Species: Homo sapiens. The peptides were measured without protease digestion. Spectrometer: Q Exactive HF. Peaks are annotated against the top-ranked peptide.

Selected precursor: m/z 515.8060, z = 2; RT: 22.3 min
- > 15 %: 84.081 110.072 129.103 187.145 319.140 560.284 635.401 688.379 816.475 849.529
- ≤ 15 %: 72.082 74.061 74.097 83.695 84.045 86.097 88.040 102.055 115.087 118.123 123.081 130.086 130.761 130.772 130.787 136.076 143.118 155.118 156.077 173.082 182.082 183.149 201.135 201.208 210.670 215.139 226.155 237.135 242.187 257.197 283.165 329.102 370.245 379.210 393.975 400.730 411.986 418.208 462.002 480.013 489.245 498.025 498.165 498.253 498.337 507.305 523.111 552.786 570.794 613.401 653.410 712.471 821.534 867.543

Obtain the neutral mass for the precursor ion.
1029.597 Da, found by subtracting 1.00728 from the m/z and multiplying the difference by 2.

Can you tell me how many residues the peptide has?
9 residues long.

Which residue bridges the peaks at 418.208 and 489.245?
The peaks are 71.037 apart, matching alanine (A) with residue mass 71.037.

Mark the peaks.
182.082 y1 +Y, 319.140 y2 +H, 418.208 y3 +V, 489.245 y4 +A, 560.284 y5 +A, 688.379 y6 +K, 816.475 y7 +K, 215.139 b2 +TL, 613.401 b6, 712.471 b7 +V, 849.529 b8 +H, 74.061 a1, 187.145 a2, 821.534 a8, 237.135 VH internal, 242.187 LK internal, 257.197 KK internal, 370.245 KAAV internal, 379.210 AAVH internal, 72.082 imm(V), 84.081 imm(K-NH3), 86.097 imm(L/I), 110.072 imm(H), 136.076 imm(Y)

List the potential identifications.
1. TLKKAAVHY: very high, 99%

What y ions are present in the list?
y1, y2, y3, y4, y5, y6 and y7.

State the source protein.
THO complex subunit 4 (ALYREF, Q86V81), residues 131 to 139.

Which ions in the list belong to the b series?
b2, b6, b7 and b8.

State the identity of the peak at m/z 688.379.
The ion observed at m/z 688.379 is y6. It represents the last 6 residues (KAAVHY), charge 1+.